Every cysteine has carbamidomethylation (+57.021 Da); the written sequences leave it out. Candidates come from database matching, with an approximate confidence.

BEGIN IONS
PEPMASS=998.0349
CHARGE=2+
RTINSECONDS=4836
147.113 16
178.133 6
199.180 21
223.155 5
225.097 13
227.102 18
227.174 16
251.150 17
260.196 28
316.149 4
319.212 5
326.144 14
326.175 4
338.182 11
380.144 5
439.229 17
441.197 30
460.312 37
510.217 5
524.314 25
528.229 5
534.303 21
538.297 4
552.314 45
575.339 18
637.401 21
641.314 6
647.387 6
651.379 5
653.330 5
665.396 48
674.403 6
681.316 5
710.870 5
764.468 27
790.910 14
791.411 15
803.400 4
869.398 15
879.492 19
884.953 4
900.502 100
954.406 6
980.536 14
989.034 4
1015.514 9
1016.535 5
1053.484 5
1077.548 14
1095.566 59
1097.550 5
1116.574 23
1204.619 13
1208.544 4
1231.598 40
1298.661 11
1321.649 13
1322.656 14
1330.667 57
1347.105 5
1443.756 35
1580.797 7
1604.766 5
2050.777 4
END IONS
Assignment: LITSHLVDTDPEVDSIIK (prob. 99%)
Calculated monoisotopic mass: 1994.0572 Da
Mass error: -1.0 ppm
Cleavages seen: 13 of 17
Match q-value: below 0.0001
Source protein: Serine hydroxymethyltransferase, cytosolic (SHM2, P37291)
Location: 12-29
Species: Saccharomyces cerevisiae
Residues whose order the peaks leave open: T3-S4, P11-E12, S15-I16
What each peak is: 147.11 -> y1 | 260.20 -> y2 | 460.31 -> y4 | 575.34 -> y5 | 674.40 -> y6 | 900.50 -> y8 | 1015.51 -> y9 | 1116.57 -> y10 | 1231.60 -> y11 | 1330.67 -> y12 | 1443.76 -> y13 | 1580.80 -> y14 | 790.91 -> y14(2+) | 884.95 -> y16(2+) | 227.17 -> b2 | 552.31 -> b5 | 665.40 -> b6 | 764.47 -> b7 | 879.49 -> b8 | 980.54 -> b9 | 1095.57 -> b10 | 1321.65 -> b12 | 710.87 -> b13(2+) | 534.30 -> b5-18 | 647.39 -> b6-18 | 1077.55 -> b10-18 | 1604.77 -> b15-18 | 199.18 -> a2 | 524.31 -> a5 | 637.40 -> a6 | 989.03 -> parent-18(2+) | 223.16 -> HL-28 internal | 225.10 -> SH internal | 227.10 -> PE internal | 251.15 -> HL internal | 316.15 -> VDT internal | 326.14 -> TSH internal | 338.18 -> SHL internal | 439.23 -> ITSH internal | 441.20 -> DPEV internal | 528.23 -> PEVDS internal | 641.31 -> PEVDSI internal | 791.41 -> y14(2+) iso1 | 1322.66 -> b12 iso1

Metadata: The sample originates from Saccharomyces cerevisiae. Benchmark study testing how statistical analysis affects the detection of differentially abundant proteins in label-free LC-MS/MS. Four samples with a constant yeast tryptic digest background were spiked with six proteins at different known amounts, and each sample was analysed in three acquisitions. This project holds the OpenMS analysis exported to mzTab. The sample was digested using trypsin. MS2 spectra: HCD, acquired on Q Exactive.